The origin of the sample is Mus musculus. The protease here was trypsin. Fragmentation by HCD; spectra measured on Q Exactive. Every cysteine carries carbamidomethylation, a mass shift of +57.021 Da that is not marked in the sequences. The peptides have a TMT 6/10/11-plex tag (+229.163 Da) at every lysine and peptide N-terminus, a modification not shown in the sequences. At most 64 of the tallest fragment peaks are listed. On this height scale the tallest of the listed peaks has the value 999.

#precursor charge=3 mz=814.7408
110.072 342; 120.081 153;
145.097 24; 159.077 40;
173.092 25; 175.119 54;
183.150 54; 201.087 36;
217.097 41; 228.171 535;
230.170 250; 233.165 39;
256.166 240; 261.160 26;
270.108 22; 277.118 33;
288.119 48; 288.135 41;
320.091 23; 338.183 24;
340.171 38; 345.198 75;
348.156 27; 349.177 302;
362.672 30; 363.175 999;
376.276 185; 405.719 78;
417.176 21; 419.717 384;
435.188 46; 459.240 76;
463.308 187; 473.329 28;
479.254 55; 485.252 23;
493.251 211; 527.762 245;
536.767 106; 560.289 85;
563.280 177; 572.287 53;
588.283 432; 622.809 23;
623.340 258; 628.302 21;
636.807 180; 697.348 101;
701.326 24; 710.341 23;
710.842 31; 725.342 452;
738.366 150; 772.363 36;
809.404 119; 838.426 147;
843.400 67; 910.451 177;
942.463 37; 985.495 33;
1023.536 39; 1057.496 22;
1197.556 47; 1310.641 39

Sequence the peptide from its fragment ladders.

In neutral form, the 3+ precursor at m/z 814.7408 has a mass of 2441.201 Da.

From the C-terminus, the y series, with water plus one proton (19.018) as its origin:
y1 376.276: +357.258 = K(+229.16)
y2 463.308: +87.032 = S
y3 623.340: +160.032 = C(+57.02)
y4 738.366: +115.026 = D
y5 809.404: +71.038 = A
y6 910.451: +101.047 = T
y7 1023.536: +113.085 = L/I
Spacing between the final y ion and MH+: 1418.67 = a gap (residues unknown)

b ions, from the N-terminus, starting at a proton (1.007):
b1 345.198: +344.191 = D with the terminal +229.16
b2 459.240: +114.042 = N
b3 588.283: +129.043 = E
b4 725.342: +137.059 = H
b5 838.426: +113.084 = L/I
b6 985.495: +147.069 = F

Across the two ladders, b 985.495 to the complement of y 1023.536: 434.18 = a gap (residues unknown)

These singly charged ions give only part of the sequence: DNEHLF[434.18]LTADCSK. Each L may be isoleucine.

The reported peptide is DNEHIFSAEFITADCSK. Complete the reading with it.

The gap of 434.18 is SAEF, calculated 434.180.
Peptide mass: 2441.194 Da (calculated).

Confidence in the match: very strong, 99%
Interpreted peaks:
H immonium	110.072
F immonium	120.081
internal TA-CO	145.097
internal SA	159.077
internal TA	173.092
internal AE	201.087
cleaved tag	230.170
internal IF-CO	233.165
internal IF	261.160
internal SAE-H2O	270.108
internal EF	277.118
internal SAE	288.119
b1	345.198
internal AEF	348.156
b4 2+	363.175
y1	376.276
b5 2+	419.717
internal FSAE	435.188
b2	459.240
y2	463.308
internal HIFS	485.252
b6 2+	493.251
b7-H2O 2+	527.762
b7 2+	536.767
a3	560.289
b8-H2O 2+	563.280
b8 2+	572.287
b3	588.283
y3	623.340
b9 2+	636.807
a4	697.348
b10 2+	710.341
b10 2+ iso1	710.842
b4	725.342
y4	738.366
y5	809.404
b5	838.426
y6	910.451
b6	985.495
y7	1023.536